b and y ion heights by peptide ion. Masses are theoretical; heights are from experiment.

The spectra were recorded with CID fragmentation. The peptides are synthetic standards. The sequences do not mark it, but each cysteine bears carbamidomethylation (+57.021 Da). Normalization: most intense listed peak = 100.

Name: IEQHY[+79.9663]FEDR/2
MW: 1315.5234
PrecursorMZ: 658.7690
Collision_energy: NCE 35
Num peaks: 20
243.134 11 b2
290.146 51 y2
371.193 11 b3
376.144 1 b5^2
405.147 2 y5^2
419.188 15 y3
473.676 37 y6^2
508.251 13 b4
537.706 14 y7^2
566.257 45 y4
571.713 2 b8^2
602.227 21 y8^2
751.281 33 b5
809.287 91 y5
898.349 13 b6
946.345 100 y6
1027.392 80 b7
1074.404 2 y7
1142.419 59 b8
1203.447 1 y8

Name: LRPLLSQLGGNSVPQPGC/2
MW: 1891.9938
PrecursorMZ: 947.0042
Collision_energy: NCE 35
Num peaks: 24
333.123 45 y3
558.234 50 y5
593.413 4 b5
657.302 4 y6
668.391 1 b13^2
680.445 2 b6
744.334 1 y7
780.946 4 b15^2
808.504 3 b7
829.473 1 b16^2
858.377 3 y8
890.462 1 y17^2
915.399 2 y9
921.588 7 b8
972.420 2 y10
978.609 2 b9
1035.631 1 b10
1085.504 2 y11
1149.674 4 b11
1236.706 3 b12
1300.595 3 y13
1335.774 100 b13
1560.886 33 b15
1623.816 5 y16

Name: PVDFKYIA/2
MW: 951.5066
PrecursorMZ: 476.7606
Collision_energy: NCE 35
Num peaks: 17
197.128 27 b2
203.139 4 y2
294.163 3 b5^2
312.155 21 b3
366.202 1 y3
375.695 10 b6^2
378.700 3 y6^2
428.234 4 y7^2
432.237 93 b7^2
459.224 49 b4
494.297 6 y4
587.319 10 b5
641.366 24 y5
750.382 10 b6
756.393 100 y6
855.461 11 y7
863.466 10 b7

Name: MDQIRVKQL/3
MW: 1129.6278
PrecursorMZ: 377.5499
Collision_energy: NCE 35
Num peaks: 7
247.075 3 b2
260.160 1 y2
322.216 2 y5^2
372.197 26 b6^2
436.245 2 b7^2
442.787 13 y7^2
500.274 100 b8^2

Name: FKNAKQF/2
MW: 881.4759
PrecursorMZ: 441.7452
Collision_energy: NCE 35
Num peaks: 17
166.086 22 y1
231.129 16 b4^2
247.142 1 y4^2
276.171 69 b2
294.145 17 y2
295.176 8 b5^2
304.164 5 y5^2
359.206 64 b6^2
368.211 39 y6^2
390.214 15 b3
422.240 18 y3
461.251 11 b4
493.277 13 y4
589.346 45 b5
607.320 100 y5
717.404 22 b6
735.415 16 y6

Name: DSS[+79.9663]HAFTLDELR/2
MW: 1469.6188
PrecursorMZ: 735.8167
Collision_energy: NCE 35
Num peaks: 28
288.203 14 y2
363.118 1 b6^2
370.065 2 b3
373.706 2 y6^2
413.642 2 b7^2
417.246 15 y3
447.240 2 y7^2
470.184 1 b8^2
507.124 8 b4
527.698 2 b9^2
532.273 13 y4
551.288 44 y9^2
578.161 12 b5
592.219 2 b10^2
634.787 12 y10^2
645.357 17 y5
648.761 9 b11^2
678.303 100 y11^2
725.229 9 b6
746.404 31 y6
826.277 4 b7
893.473 28 y7
939.361 4 b8
964.510 19 y8
1054.388 8 b9
1101.569 5 y9
1183.430 3 b10
1296.514 3 b11